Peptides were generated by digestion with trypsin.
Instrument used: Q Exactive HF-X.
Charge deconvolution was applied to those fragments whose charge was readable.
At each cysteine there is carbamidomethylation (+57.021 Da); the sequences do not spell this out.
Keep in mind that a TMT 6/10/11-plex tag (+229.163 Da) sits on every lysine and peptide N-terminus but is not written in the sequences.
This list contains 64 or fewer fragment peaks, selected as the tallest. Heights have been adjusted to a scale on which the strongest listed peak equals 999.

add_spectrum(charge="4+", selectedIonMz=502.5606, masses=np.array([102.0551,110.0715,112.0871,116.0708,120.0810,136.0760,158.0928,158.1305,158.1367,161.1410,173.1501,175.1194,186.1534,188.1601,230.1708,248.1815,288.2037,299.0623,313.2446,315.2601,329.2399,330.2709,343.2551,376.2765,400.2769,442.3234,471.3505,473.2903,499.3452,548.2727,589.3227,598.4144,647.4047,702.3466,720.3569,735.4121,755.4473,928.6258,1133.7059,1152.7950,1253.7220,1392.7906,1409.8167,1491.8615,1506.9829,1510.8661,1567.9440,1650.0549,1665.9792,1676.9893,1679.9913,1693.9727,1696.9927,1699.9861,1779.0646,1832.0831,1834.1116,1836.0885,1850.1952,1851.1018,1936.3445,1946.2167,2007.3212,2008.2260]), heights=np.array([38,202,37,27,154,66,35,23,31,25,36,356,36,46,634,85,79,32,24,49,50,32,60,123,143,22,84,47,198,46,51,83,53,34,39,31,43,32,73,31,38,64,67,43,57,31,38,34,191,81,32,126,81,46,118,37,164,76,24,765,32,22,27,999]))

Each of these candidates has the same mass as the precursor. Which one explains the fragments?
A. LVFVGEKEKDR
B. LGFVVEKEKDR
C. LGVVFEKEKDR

The answer is C.

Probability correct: 99%
Annotation: 102.0551 imm(E), 112.0871 imm(R-NH3), 120.0810 imm(F), 158.0928 y1-NH3, 175.1194 y1, 230.1708 intact tag, 315.2601 a1, 343.2551 b1, 400.2769 b2, 471.3505 a3, 499.3452 b3, 598.4144 b4, 647.4047 y3, 1133.7059 y5, 1392.7906 y7-NH3, 1409.8167 y7, 1491.8615 y8-NH3